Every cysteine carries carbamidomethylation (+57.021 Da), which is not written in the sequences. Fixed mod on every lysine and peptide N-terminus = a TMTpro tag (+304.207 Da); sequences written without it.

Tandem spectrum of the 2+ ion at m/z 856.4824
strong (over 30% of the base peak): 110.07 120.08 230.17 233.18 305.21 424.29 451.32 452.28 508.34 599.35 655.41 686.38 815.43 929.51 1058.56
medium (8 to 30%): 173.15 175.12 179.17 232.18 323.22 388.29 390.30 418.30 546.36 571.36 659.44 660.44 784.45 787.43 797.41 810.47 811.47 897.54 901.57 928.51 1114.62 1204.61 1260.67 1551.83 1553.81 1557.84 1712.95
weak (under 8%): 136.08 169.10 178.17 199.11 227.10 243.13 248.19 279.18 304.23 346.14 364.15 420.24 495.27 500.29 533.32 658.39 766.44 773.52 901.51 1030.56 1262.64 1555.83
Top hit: FFSELEFGK (99%)
Formula: C70[13C]14H124N12[15N]4O21
Calculated monoisotopic mass: 1710.9478 Da
Intensity explained: 54%
Cleavages seen: 8 of 8
Protein: Sorbin and SH3 domain-containing protein 1 (SORBS1, Q9BX66)
Neutral mass: 1710.950 Da
Order taken from the database: none
Ions assigned: y1 451.32; y2 508.34; y3 655.41; y4 784.45; y5 897.54; b1 452.28; b2 599.35; b3 686.38; b4 815.43; b5 928.51; y4-H2O 766.44; b4-H2O 797.41; a1 424.29; a2 571.36; a3 658.39; a4 787.43; int. EL 243.13; int. FSE-H2O 346.14; int. FSE 364.15; F immonium 120.08; intact tag 305.21

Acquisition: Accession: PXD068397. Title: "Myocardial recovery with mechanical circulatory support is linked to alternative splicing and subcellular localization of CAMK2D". The analysed material came from Homo sapiens. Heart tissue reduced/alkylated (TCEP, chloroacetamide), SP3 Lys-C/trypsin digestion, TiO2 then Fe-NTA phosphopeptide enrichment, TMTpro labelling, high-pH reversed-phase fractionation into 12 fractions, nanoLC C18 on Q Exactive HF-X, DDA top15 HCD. Digestion protease: trypsin. Acquisition was done on Q Exactive HF-X. These are deconvoluted peaks, so an ion of higher charge, the precursor included, can appear at its 1+ m/z.